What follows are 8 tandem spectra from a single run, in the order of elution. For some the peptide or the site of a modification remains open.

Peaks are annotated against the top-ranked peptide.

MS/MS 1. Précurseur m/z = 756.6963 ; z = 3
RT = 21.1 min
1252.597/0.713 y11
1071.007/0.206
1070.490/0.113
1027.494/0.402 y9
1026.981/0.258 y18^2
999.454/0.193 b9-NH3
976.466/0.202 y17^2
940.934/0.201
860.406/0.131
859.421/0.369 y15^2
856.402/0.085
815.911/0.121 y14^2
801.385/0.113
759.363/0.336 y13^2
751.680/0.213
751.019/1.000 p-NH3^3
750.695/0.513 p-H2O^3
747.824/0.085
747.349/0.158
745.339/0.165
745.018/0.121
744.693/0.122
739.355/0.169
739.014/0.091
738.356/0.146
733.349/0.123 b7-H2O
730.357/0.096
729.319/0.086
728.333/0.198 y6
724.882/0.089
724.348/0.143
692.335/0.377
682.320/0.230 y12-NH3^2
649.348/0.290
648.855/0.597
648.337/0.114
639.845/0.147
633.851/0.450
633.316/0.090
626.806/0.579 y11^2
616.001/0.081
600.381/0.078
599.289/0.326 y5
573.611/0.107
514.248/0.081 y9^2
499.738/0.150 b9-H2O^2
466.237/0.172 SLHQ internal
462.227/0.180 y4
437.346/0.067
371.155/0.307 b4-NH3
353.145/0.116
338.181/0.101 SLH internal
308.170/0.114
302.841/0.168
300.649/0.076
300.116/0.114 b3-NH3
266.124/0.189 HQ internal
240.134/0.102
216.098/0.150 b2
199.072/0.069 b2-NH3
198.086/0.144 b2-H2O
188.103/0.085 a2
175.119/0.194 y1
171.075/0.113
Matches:
1) QSTAYSLHQPQGNKEHGTER | confident, 99%

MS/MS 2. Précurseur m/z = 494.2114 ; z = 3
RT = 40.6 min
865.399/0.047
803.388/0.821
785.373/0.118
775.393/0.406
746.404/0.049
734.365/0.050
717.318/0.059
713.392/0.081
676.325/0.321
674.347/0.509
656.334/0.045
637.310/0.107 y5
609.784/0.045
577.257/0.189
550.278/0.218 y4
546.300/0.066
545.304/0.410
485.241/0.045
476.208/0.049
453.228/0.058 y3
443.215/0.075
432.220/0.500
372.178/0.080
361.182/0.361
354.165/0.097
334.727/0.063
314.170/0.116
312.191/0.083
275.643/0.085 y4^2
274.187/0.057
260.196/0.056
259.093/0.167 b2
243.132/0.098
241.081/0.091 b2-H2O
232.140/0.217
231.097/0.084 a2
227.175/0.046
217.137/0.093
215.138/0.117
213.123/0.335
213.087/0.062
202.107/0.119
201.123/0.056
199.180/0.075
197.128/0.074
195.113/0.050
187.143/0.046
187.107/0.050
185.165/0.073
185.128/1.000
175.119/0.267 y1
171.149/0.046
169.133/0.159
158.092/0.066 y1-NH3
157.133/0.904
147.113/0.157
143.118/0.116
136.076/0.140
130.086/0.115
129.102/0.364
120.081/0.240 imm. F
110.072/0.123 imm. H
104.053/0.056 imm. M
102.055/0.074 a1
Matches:
1) EEM[+15.9949]DHSVSPFMR | fairly confident, 90%

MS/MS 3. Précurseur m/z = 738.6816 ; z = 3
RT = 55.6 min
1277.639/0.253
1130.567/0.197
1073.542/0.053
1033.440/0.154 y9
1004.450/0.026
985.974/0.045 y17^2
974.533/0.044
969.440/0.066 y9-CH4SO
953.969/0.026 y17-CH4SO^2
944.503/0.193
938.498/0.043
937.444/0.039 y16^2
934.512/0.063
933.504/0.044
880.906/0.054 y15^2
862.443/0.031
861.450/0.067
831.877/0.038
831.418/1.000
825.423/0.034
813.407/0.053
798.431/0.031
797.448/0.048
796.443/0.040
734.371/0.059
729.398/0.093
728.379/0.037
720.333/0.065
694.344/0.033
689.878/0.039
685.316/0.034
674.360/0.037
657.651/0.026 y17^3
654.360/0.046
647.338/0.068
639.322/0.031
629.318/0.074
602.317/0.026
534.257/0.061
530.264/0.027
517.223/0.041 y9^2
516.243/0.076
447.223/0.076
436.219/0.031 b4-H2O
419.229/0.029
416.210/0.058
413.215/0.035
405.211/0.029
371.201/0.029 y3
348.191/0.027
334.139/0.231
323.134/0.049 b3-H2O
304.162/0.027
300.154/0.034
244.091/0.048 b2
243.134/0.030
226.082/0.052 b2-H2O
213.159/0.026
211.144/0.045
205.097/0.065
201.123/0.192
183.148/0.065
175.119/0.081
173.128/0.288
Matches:
1) ENPLVNYTHLPTAM[+15.9949]MDHSK | tentative, 50%
2) ENPLVNYTHLPTAMM[+15.9949]DHSK | tentative, 40%
Same sequence; the site is what is uncertain.
Likely also present: TVFGELPSGGGTVEK (2+, m/z 739.38): 201.12 = b2, 348.19 = b3, 405.21 = b4, 647.34 = b6, 831.42 = b8, 944.50 = y10, 1073.54 = y11, 1130.57 = y12, 1277.64 = y13

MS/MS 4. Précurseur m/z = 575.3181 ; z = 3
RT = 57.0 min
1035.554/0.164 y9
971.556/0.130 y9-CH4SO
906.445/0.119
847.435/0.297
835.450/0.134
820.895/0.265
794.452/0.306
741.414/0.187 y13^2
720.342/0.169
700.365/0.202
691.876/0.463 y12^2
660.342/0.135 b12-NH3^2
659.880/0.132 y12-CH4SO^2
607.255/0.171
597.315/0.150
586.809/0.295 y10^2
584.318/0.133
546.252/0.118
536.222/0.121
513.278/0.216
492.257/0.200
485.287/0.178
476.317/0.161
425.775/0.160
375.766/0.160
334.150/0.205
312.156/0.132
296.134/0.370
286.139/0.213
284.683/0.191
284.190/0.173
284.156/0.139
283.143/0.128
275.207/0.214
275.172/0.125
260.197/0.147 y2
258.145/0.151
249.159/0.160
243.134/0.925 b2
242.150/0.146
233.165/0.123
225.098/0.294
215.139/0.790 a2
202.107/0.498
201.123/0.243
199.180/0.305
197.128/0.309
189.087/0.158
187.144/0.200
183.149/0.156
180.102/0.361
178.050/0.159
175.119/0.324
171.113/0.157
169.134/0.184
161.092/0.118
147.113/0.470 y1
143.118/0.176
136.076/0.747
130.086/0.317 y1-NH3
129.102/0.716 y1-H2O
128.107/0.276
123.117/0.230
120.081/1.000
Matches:
1) IEVPLHSLM[+15.9949]AQTQLK | confident, 99%

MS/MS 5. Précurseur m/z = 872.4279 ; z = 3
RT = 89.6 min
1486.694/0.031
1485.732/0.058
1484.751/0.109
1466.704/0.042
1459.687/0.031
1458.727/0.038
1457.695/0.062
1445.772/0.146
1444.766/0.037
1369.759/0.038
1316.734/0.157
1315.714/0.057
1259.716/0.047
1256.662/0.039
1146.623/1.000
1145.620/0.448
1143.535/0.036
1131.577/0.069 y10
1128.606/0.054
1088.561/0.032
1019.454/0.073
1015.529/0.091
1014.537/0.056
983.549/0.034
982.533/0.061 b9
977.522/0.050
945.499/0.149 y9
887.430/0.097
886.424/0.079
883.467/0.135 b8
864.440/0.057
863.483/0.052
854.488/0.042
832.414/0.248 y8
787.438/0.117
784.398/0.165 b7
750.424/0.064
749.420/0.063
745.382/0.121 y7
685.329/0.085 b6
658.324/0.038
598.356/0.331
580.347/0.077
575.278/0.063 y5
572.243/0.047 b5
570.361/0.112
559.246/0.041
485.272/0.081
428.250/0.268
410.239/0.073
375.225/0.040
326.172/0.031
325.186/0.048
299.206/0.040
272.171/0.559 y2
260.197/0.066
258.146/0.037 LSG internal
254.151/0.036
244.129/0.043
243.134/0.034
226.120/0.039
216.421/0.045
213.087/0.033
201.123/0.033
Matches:
1) SHEFALVVVNDDSAWLSGLTSDPR | fairly confident, 90%
Likely also present: GLKEGIPALDNFLDKL (2+, m/z 871.99): 260.20 = y2, 299.21 = b3, 375.23 = y3, 428.25 = b4, 485.27 = b5, 598.36 = b6, 749.42 = y6, 864.44 = y7, 977.52 = y8, 1145.62 = y10, 1444.77 = y13

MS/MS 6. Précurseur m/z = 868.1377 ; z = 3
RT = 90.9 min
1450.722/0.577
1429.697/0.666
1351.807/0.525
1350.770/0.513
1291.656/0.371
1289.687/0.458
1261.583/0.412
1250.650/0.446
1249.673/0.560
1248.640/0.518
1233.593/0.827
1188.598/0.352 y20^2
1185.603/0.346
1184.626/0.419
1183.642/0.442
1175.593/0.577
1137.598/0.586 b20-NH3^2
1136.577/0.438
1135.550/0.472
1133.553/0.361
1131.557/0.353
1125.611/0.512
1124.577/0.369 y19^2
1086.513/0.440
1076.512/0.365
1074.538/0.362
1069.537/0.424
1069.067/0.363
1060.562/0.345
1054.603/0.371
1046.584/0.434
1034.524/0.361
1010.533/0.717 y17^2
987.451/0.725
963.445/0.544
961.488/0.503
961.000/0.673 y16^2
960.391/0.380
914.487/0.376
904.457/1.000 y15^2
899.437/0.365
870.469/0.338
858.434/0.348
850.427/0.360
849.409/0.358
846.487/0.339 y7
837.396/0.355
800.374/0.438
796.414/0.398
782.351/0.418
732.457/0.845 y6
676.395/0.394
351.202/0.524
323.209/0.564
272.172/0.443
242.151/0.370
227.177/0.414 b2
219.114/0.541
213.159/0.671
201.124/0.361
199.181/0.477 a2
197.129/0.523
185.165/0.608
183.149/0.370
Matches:
1) LLQEVVLGMC[+57.0215]YLHSLNPPLLHR | fairly confident, 90%

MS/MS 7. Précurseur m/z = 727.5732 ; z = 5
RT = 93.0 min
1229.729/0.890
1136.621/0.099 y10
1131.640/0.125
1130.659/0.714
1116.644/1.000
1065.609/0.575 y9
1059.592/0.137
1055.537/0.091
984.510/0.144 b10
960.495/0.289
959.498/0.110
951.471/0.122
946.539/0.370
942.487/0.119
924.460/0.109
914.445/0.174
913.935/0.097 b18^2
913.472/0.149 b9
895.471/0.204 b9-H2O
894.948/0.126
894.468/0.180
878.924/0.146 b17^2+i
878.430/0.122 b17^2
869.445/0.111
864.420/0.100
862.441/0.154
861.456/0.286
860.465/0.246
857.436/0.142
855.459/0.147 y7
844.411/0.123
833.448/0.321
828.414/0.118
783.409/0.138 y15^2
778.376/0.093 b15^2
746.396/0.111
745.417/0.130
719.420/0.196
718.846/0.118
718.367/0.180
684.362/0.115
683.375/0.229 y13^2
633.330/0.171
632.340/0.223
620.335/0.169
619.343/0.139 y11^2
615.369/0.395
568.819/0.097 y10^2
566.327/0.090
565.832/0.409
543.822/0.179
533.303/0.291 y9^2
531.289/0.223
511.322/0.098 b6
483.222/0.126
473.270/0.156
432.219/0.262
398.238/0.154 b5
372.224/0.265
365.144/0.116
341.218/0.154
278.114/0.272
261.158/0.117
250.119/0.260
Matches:
1) VAAGVLC[+57.0215]ELAQDKEAAEAIEAEGATAPLTELLHSR | fairly confident, 90%

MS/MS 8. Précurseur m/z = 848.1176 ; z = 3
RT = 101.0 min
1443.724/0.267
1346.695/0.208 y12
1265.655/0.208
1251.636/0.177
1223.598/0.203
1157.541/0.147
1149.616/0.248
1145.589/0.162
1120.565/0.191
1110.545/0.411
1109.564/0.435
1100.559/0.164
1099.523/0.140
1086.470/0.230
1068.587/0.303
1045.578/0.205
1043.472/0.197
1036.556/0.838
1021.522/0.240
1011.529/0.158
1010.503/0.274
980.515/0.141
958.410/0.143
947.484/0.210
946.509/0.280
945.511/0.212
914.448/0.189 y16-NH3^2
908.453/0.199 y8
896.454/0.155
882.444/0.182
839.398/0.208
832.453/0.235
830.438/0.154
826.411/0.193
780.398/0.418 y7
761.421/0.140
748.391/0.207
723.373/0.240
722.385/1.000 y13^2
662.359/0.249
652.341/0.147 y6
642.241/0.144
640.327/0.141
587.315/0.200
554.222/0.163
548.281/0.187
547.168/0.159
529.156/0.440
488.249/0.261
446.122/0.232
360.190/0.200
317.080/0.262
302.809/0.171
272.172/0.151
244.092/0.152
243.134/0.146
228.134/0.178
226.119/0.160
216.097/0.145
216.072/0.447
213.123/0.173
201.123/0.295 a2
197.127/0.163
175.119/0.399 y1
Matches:
1) DIDKIISWQPPEVIQQYLSGGR | fairly confident, 85%

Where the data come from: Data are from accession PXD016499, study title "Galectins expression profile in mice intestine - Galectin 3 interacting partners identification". The sample was prepared from Mus musculus. The sample: strain: C57BL/6; material: jejunum enterocytes. Digestion: trypsin. Acquired with HCD fragmentation.